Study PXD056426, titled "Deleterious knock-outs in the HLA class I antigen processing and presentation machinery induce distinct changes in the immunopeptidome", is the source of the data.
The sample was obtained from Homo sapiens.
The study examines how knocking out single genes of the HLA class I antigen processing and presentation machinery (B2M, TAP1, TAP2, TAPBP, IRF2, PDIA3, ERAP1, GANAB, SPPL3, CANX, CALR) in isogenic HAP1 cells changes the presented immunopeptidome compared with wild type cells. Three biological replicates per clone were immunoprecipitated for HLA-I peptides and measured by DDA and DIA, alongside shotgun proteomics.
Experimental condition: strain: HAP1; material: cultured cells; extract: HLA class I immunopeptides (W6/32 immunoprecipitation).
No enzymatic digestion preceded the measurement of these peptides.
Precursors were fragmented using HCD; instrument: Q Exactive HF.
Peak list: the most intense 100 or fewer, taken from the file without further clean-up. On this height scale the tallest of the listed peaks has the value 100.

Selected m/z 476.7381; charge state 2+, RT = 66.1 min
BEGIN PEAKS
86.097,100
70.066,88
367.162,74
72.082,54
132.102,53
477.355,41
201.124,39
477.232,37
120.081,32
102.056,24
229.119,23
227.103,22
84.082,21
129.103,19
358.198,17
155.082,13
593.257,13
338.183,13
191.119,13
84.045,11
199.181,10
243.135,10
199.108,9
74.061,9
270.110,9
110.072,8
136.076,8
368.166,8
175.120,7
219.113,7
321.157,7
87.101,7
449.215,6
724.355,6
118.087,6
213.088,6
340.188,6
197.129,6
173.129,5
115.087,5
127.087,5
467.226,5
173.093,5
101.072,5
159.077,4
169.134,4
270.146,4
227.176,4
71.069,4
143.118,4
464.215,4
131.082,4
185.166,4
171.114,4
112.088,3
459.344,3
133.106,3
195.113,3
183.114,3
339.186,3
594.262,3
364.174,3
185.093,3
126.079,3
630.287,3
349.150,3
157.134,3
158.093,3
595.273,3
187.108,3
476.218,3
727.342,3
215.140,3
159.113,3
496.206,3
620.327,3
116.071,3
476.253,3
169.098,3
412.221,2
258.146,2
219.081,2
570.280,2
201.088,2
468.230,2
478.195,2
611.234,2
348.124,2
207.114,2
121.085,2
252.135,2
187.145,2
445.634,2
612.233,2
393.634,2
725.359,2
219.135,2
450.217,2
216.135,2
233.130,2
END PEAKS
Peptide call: VEPGPDPEL
ID confidence: 0.95
Chemical formula: C42H65N9O16 | Matched intensity: 60% | Cleavages seen: 4 of 8 | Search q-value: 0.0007 | Source protein: Reduced folate transporter (SLC19A1, P41440) | Protein positions: 14-22 | Measured neutral mass: 951.462 Da | Order not fixed by the main ion series: V1-E2, P3-G4, P5-D6, P7-E8
Interpreted peaks: 132.10 y1, 358.20 y3, 570.28 y5, 724.36 y7, 229.12 b2, 595.27 b6, 243.14 y2-H2O, 340.19 y3-H2O, 201.12 a2, 127.09 internal PG-CO, 155.08 internal PG, 185.09 internal PD-CO, 199.11 internal EP-CO, 213.09 internal PD, 227.10 internal EP, 252.14 internal PGP, 270.11 internal GPD, 367.16 internal PGPD, 464.22 internal PGPDP, 593.26 internal PGPDPE, 70.07 immonium P, 72.08 immonium V, 84.05 immonium E-H2O, 86.10 immonium L/I, 102.06 immonium E, 71.07 immonium P+i, 87.10 immonium L/I+i, 133.11 y1+i, 368.17 internal PGPD+i, 594.26 internal PGPDPE+i, 725.36 y7+i